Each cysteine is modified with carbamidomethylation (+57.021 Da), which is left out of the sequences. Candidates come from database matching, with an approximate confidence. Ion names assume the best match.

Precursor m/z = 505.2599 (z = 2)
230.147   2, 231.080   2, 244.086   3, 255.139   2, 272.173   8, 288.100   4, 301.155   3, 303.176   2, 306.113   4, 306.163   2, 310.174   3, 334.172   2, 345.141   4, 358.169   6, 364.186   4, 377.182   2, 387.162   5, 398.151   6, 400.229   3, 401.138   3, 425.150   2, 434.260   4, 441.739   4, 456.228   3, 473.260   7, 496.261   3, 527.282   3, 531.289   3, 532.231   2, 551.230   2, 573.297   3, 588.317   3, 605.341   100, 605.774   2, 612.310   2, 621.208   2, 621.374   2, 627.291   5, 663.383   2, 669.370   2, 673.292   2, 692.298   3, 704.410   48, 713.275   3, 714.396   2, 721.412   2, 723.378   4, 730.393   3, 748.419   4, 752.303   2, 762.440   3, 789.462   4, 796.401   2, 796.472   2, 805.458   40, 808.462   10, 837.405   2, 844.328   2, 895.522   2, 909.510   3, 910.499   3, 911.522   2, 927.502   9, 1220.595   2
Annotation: y2 +PR = 272.173; y5 +YGL = 605.341; y5^2 = 303.176; y6 +V = 704.410; y7 +T = 805.458; b3 +GM[Oxidation]T = 306.113; y5-NH3 = 588.317; b3-H2O = 288.100; precursor-CH4SO^2 = 473.260; precursor-H2O^2 = 496.261; int(TVY) = 364.186
Ranked matches:
1. GM[Oxidation]TVYGLPR, 95%
Modified residues: oxidation on M2
Chemical formula: C44H72N12O13S
Calculated mass: 1008.5063 Da
Precursor error: -1.0 ppm
Intensity explained: 58%
Bond coverage: 4 of 8
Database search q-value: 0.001
Protein's organism: Homo sapiens
Measured neutral mass: 1008.505 Da
Residues whose order the peaks leave open: G1-M2, Y5-L7, P8-R9

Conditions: The specimen is from Homo sapiens. Cleavage enzyme: trypsin. Data acquired on timsTOF Pro. Multiply charged fragments may be listed at their singly charged m/z, since the data were charge-deconvoluted.